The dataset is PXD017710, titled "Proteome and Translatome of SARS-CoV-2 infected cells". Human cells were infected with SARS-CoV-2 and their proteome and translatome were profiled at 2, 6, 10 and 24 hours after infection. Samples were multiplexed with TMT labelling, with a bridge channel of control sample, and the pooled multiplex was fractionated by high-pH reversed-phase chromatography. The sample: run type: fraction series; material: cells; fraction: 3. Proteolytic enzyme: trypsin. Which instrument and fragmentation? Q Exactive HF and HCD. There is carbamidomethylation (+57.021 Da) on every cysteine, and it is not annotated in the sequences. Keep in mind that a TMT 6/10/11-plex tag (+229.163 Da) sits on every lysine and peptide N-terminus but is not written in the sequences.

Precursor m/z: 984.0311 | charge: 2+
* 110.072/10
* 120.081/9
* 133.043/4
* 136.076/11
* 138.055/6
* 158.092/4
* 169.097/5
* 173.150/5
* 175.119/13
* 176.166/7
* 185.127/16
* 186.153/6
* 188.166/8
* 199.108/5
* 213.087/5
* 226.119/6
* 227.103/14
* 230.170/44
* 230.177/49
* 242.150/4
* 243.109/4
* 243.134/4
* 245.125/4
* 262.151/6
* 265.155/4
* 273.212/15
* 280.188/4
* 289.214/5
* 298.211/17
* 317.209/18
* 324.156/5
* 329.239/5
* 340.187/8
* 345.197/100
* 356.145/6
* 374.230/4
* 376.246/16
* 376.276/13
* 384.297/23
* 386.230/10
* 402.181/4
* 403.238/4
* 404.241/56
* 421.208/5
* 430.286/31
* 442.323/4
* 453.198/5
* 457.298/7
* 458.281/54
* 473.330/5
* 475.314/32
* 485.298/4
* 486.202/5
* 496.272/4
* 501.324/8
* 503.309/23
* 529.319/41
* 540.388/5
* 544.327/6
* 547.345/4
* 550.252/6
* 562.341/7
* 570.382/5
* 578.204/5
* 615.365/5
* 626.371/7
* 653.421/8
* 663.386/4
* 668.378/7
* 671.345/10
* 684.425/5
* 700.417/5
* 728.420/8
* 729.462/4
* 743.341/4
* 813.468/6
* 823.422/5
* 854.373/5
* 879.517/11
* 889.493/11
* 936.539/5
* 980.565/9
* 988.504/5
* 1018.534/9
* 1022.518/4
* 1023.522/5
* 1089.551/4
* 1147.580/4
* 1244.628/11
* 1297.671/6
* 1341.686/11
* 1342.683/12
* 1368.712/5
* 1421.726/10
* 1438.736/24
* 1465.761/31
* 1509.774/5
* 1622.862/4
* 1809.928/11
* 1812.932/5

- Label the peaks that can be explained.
  immonium C(cam) 133.043
y1-NH3 158.092
y1 175.119
tag ion 230.170
y2-NH3 245.125
y2 262.151
int(PPE) 324.156
b1 345.197
int(PEE) 356.145
int(CLQ) 402.181
int(PPPE) 421.208
a2 430.286
int(PPEE) 453.198
b2 458.281
a3 501.324
b3 529.319
int(PPPEE) 550.252
b4 626.371
y11(2+) 671.345
y6 729.462
y7 889.493
y8 1018.534
y9 1147.580
y10 1244.628
y11 1341.686
y11 13C 1342.683
y12 1438.736
y13 1509.774
y14 1622.862

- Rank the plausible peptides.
  DIAPPPEECLQLLSR
Estimated confidence: confident
Other possibilities: none

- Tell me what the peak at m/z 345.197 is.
  At m/z 345.197 the ion is b1, which denotes the first residue (D), charge 1+.

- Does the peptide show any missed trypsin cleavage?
  Missed sites: 0.

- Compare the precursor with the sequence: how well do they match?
  The calculated m/z comes out at 984.0271, for an error of +4.1 ppm.

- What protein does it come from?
  Nuclear pore complex protein Nup88 (NUP88, Q99567), residues 553 to 567.